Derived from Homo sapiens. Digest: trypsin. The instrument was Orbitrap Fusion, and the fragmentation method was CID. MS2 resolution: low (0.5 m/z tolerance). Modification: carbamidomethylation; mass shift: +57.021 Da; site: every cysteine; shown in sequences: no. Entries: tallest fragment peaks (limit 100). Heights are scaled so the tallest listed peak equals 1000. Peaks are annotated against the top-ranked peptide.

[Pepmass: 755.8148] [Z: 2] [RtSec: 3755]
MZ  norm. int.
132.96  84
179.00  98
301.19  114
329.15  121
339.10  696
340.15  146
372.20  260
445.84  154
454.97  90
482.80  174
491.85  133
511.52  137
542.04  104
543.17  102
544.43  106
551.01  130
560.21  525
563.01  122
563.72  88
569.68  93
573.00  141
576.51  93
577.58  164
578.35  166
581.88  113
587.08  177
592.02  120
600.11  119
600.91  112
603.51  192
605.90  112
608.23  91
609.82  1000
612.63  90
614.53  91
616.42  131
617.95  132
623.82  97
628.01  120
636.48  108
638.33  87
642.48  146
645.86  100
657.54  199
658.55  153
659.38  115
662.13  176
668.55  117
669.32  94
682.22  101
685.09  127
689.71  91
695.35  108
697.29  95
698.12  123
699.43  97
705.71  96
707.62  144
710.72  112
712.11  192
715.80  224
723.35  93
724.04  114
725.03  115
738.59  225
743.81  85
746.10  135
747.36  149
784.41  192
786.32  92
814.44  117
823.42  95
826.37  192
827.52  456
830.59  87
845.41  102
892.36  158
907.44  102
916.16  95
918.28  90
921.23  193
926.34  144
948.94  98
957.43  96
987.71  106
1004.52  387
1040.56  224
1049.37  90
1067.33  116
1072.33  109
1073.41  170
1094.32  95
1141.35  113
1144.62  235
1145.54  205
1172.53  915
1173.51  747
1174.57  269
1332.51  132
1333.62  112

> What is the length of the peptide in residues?
The peptide is 12 residues long.

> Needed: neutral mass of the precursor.
The m/z less the proton mass (1.00728), all multiplied by 2, is 1509.615 Da.

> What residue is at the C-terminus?
Cysteine [C].

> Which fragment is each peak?
y1 = 179.00; y2 = 339.10; y5 = 685.09; b6 = 697.29; b7 = 826.37; b9 = 1073.41; b10 = 1172.53; b10 isotope = 1173.51; b11 = 1332.51; b11 isotope = 1333.62

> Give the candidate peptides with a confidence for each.
1) RPIGSWECSVCC - 0.98

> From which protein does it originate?
Nuclear pore complex protein Nup153 (NUP153, P49790), residues 792 to 803.

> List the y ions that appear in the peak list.
y1, y2 and y5.